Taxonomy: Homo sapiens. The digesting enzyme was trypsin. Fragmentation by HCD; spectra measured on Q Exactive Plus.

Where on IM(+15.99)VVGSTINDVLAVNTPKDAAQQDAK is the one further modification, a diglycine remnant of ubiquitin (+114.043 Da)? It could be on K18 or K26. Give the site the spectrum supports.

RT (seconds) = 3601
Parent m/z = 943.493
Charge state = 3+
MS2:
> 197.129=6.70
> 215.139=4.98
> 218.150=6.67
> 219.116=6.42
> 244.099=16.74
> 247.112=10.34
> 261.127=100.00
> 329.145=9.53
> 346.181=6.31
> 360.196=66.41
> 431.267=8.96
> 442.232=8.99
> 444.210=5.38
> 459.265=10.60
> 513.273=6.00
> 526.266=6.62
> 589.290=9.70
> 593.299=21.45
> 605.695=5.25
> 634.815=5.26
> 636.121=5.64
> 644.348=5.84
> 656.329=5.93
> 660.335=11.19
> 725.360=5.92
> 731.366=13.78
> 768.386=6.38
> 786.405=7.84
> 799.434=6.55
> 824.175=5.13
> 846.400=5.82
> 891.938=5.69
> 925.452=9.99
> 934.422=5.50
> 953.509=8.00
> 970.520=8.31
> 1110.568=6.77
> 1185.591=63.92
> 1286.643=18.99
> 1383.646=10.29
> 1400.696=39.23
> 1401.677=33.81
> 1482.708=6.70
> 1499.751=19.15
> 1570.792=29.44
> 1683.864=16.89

Evidence: y5 at 589.290, y6 at 660.335 and y7 at 731.366. Fits K18. Does not fit K26. It sits on K18: IM(+15.99)VVGSTINDVLAVNTPK(+114.04)DAAQQDAK.

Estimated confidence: 0.99
What each peak is: b2-CH4SO 197.129, TI internal 215.139, y2 218.150, M(+15.99)V-CO internal 219.116, M(+15.99)V internal 247.112, b2 261.127, NDV internal 329.145, M(+15.99)VV internal 346.181, b3 360.196, a4 431.267, INDV internal 442.232, y4-NH3 444.210, b4 459.265, PK(+114.04)DA internal 526.266, y5 589.290, y10²⁺ 593.299, y11-H2O²⁺ 634.815, y6 660.335, PK(+114.04)DAAQ internal 725.360, y7 731.366, b8-H2O 799.434, y8 846.400, y10 1185.591, y11 1286.643, y12-NH3 1383.646, y12 1400.696, y13-NH3 1482.708, y13 1499.751, y14 1570.792, y15 1683.864